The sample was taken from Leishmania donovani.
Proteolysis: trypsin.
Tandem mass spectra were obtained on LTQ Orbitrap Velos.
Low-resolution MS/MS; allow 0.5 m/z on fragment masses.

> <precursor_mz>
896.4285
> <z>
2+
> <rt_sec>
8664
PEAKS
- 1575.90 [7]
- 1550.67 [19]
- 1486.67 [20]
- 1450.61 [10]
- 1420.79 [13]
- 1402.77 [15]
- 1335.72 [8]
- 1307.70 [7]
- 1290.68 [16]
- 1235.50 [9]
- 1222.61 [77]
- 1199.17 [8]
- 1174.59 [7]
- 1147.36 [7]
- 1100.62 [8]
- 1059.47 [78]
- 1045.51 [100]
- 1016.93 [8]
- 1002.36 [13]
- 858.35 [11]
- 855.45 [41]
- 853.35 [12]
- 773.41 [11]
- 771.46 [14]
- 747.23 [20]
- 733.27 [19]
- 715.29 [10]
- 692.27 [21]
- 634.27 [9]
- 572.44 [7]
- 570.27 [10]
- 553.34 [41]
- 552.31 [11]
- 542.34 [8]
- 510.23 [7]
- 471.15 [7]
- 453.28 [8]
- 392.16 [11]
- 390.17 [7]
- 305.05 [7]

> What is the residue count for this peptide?
Residue count: 14.

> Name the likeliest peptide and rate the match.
{"QITQVYGFYDEC[+57.0215]LR": 0.95}

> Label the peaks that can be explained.
453.28	b4-H2O
471.15	b4
542.34	a5
552.31	b5-H2O
553.34	b5-NH3
570.27	b5
692.27	y5
715.29	b6-H2O
733.27	b6
773.41	b7-NH3
855.45	y6
1002.36	y7
1059.47	y8
1100.62	b9
1222.61	y9
1486.67	b12-H2O
1550.67	y12